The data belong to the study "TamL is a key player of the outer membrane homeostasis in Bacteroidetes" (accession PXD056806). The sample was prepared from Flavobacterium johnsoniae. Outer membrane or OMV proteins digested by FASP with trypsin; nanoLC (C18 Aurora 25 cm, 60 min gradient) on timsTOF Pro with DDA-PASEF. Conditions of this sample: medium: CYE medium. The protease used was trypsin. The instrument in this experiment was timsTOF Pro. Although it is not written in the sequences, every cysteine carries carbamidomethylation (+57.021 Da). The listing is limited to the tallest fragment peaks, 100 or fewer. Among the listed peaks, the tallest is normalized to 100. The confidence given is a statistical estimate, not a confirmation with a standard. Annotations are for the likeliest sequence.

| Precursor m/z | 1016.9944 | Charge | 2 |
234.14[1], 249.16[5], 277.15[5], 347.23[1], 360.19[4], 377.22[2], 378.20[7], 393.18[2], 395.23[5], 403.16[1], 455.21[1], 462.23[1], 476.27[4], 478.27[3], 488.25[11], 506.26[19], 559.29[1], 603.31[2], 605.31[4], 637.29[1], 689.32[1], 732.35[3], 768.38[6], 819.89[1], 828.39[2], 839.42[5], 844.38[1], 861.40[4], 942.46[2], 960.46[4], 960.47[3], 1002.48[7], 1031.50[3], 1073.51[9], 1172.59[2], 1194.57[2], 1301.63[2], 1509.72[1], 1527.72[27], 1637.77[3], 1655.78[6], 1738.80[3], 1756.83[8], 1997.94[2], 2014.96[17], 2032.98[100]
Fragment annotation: y2 +SK = 234.14, y3 +L = 347.23, y4 +E = 476.27, y5 +E = 605.31, y6 +Y = 768.38, y7 +A = 839.42, y8 +Y = 1002.48, y9 +A = 1073.51, y10 +V = 1172.59, y11 +E = 1301.63, y13 +PE = 1527.72, y14 +Q = 1655.78, y14^2 = 828.39, y15 +T = 1756.83, y16^2 +Y = 960.46, b2 +LY = 277.15, b3 +T = 378.20, b4 +Q = 506.26, b5 +P = 603.31, b6 +E = 732.35, b7 +E = 861.40, b8 +V = 960.47, b9 +A = 1031.50, b10 +Y = 1194.57, y13-H2O = 1509.72, y14-H2O = 1637.77, y15-H2O = 1738.80, b3-H2O = 360.19, b4-H2O = 488.25, b7-NH3 = 844.38, b8-H2O = 942.46, a2 = 249.16, a4 = 478.27, p = 2032.98, int(YTQ) = 393.18, int(PEEV) = 455.21, int(PEEVAY) = 689.32
Best hit: LYTQPEEVAYAYEELSK
Match confidence: 0.99
PTMs: none | Molecular formula: C93H137N19O32 | Error: +3.2 ppm | Matched intensity: 90% | Bond coverage: 15 of 16 | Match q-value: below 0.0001 | Order not shown by the fragments: S16-K17